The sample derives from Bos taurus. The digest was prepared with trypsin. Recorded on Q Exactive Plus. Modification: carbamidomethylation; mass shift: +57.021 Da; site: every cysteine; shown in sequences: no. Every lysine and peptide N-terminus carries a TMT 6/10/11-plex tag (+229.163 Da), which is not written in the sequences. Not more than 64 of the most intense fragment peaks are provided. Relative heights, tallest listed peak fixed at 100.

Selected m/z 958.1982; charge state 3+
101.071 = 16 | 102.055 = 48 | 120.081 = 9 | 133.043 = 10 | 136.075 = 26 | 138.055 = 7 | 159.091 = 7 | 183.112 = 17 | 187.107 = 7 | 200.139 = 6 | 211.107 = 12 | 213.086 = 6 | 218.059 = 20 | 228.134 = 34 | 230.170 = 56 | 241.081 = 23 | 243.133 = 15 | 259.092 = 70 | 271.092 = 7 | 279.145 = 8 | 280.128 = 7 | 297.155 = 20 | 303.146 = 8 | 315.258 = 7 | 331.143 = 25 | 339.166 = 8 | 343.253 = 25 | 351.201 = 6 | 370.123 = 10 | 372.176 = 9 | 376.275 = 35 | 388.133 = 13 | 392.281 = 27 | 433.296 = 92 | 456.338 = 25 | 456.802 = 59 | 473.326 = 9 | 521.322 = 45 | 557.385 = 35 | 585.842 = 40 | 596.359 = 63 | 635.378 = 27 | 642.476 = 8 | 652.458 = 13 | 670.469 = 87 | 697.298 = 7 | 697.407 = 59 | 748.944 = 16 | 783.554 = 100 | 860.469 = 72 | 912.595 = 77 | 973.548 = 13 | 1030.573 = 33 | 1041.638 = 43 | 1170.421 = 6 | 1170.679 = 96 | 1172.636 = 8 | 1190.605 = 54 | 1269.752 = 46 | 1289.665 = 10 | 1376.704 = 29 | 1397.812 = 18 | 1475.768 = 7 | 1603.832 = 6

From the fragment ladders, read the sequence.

The precursor at m/z 958.1982 with charge 3+ has a neutral mass of 2871.573 Da.

y series, C-terminal residue first, counted from water plus a proton (19.018):
y1 376.275: +357.257 = K(+229.16)
y2 433.296: +57.021 = G
y3 596.359: +163.063 = Y
y4 697.407: +101.048 = T
y5 860.469: +163.062 = Y
y6 973.548: +113.079 = L/I
y7 1030.573: +57.025 = G
y8 1190.605: +160.032 = C(+57.02)
y9 1289.665: +99.060 = V
y10 1376.704: +87.039 = S
y11 1475.768: +99.064 = V
y12 1603.832: +128.064 = Q
End of the y ladder to MH+: 1268.75 = a stretch that the mass alone does not identify

b series read N-terminus first; origin at a proton (1.007):
b1 343.253: +342.246 = L/I with the terminal +229.16
b2 456.338: +113.085 = L/I
b3 557.385: +101.047 = T
b4 670.469: +113.084 = L/I
b5 783.554: +113.085 = L/I
b6 912.595: +129.041 = E
b7 1041.638: +129.043 = E
b8 1170.679: +129.041 = E
b9 1269.752: +99.073 = V
b10 1397.812: +128.060 = Q

The peptide that matches is IITILEEEVQVSVCGLYTYGK, with a calculated mass of 2871.571 Da. The steps do not tell L from I, so the letters chosen there are not shown by the ladders.

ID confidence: 0.99
Peaks accounted for:
- 101.071: Q immonium
- 102.055: E immonium
- 133.043: C(cam) immonium
- 136.075: Y immonium
- 187.107: internal-VS
- 200.139: internal-VQ-28
- 218.059: internal-CG
- 228.134: internal-VQ
- 230.170: whole tag
- 241.081: internal-EE-18
- 243.133: internal-LE
- 259.092: internal-EE
- 315.258: a1
- 331.143: internal-CGL
- 343.253: b1
- 370.123: internal-EEE-18
- 372.176: internal-LEE
- 376.275: y1
- 388.133: internal-EEE
- 433.296: y2
- 456.338: b2
- 557.385: b3
- 596.359: y3
- 642.476: a4
- 652.458: b4-18
- 670.469: b4
- 697.407: y4
- 783.554: b5
- 860.469: y5
- 912.595: b6
- 973.548: y6
- 1030.573: y7
- 1041.638: b7
- 1170.679: b8
- 1190.605: y8
- 1269.752: b9
- 1289.665: y9
- 1376.704: y10
- 1397.812: b10
- 1475.768: y11
- 1603.832: y12